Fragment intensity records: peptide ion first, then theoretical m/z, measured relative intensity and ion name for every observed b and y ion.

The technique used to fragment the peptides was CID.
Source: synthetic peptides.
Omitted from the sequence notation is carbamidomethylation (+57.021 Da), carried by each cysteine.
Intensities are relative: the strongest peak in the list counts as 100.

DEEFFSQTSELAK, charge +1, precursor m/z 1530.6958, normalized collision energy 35
460.28 -- 3 y4
521.19 -- 7 b4
547.31 -- 17 y5
648.36 -- 28 y6
668.26 -- 10 b5
755.29 -- 10 b6
776.41 -- 11 y7
863.45 -- 39 y8
883.35 -- 8 b7
984.39 -- 26 b8
1010.52 -- 25 y9
1071.43 -- 5 b9
1157.58 -- 45 y10
1200.47 -- 13 b10
1286.63 -- 43 y11
1313.55 -- 17 b11
1384.59 -- 14 b12
1415.67 -- 100 y12

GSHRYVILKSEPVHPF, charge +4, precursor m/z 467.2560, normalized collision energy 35
166.09 -- 3 y1
219.61 -- 2 b4++
263.14 -- 69 y2
282.12 -- 2 b3
298.66 -- 10 y5++
301.15 -- 6 b5++
350.68 -- 17 b6++
381.22 -- 2 b10+++
389.56 -- 3 y10+++
400.20 -- 3 y3
406.70 -- 15 y7++
422.58 -- 2 y11+++
424.23 -- 18 b11+++
438.22 -- 3 b4
470.75 -- 1 y8++
489.61 -- 1 b13+++
499.27 -- 2 y4
527.29 -- 12 y9++
528.97 -- 19 y13+++
535.29 -- 100 b14+++
567.65 -- 12 b15+++
571.33 -- 3 b10++
574.65 -- 27 y14+++
583.83 -- 29 y10++
596.32 -- 28 y5
601.28 -- 3 b5
633.37 -- 7 y11++
635.85 -- 8 b11++
700.35 -- 7 b6
714.90 -- 2 y12++
725.36 -- 12 y6
733.91 -- 33 b13++
792.95 -- 2 y13++
802.44 -- 2 b14++
812.39 -- 5 y7
813.44 -- 11 b7
926.52 -- 11 b8

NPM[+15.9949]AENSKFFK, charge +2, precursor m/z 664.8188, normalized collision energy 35
212.10 -- 1 b2
294.18 -- 5 y2
359.14 -- 3 b3
430.18 -- 3 b4
441.25 -- 8 y3
518.23 -- 5 b9++
559.22 -- 23 b5
569.34 -- 7 y4
591.77 -- 3 b10++
607.80 -- 67 y10++
656.38 -- 100 y5
760.29 -- 2 b7
770.42 -- 6 y6
888.39 -- 4 b8
899.46 -- 8 y7
970.50 -- 15 y8
1035.46 -- 5 b9
1117.53 -- 4 y9
1182.52 -- 7 b10

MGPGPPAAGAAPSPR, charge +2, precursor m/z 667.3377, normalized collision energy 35
272.17 -- 1 y2
286.12 -- 1 b3
343.14 -- 3 b4
399.22 -- 1 y9++
440.20 -- 3 b5
456.26 -- 14 y4
496.27 -- 42 y11++
524.78 -- 2 y12++
527.29 -- 8 y5
573.31 -- 100 y13++
598.33 -- 3 y6
601.82 -- 20 y14++
608.29 -- 5 b7
655.35 -- 14 y7
679.32 -- 4 b8
726.39 -- 7 y8
736.34 -- 1 b9
797.43 -- 2 y9
807.38 -- 5 b10
878.42 -- 10 b11
894.48 -- 8 y10
975.47 -- 2 b12
991.53 -- 21 y11
1048.55 -- 5 y12
1062.50 -- 2 b13

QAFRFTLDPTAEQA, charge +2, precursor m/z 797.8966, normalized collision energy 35
347.16 -- 5 y3
418.19 -- 2 y4
503.27 -- 4 b4
519.24 -- 2 y5
589.30 -- 2 b10++
616.29 -- 82 y6
624.81 -- 4 y11++
650.34 -- 9 b5
689.34 -- 15 b12++
698.35 -- 9 y12++
731.32 -- 46 y7
733.87 -- 3 y13++
751.39 -- 9 b6
753.37 -- 50 b13++
844.40 -- 7 y8
864.47 -- 51 b7
945.45 -- 4 y9
979.50 -- 100 b8
1076.55 -- 2 b9
1092.52 -- 4 y10
1177.60 -- 9 b10
1248.62 -- 19 y11
1377.68 -- 20 b12
1395.69 -- 2 y12

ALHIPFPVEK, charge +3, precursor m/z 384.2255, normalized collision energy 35
236.64 -- 57 y4++
266.67 -- 3 b5++
276.16 -- 1 y2
322.19 -- 1 b3
340.20 -- 94 b6++
358.70 -- 4 y6++
375.22 -- 14 y3
435.27 -- 3 b4
438.26 -- 1 b8++
472.28 -- 100 y4
483.77 -- 2 y8++
502.78 -- 1 b9++
532.32 -- 6 b5
540.32 -- 2 y9++
619.34 -- 1 y5
679.39 -- 19 b6

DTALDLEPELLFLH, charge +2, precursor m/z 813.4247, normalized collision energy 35
269.16 -- 1 y2
288.12 -- 4 b3
401.20 -- 9 b4
416.23 -- 18 y3
499.27 -- 4 y8++
516.23 -- 17 b5
529.31 -- 12 y4
613.33 -- 5 y10++
629.31 -- 24 b6
642.40 -- 4 y5
669.87 -- 6 y11++
705.39 -- 16 y12++
755.91 -- 9 y13++
758.36 -- 89 b7
771.44 -- 21 y6
855.41 -- 5 b8
868.49 -- 100 y7
984.45 -- 3 b9
997.54 -- 39 y8
1097.54 -- 7 b10
1110.62 -- 17 y9
1210.62 -- 6 b11
1225.65 -- 16 y10
1338.73 -- 3 y11
1409.77 -- 3 y12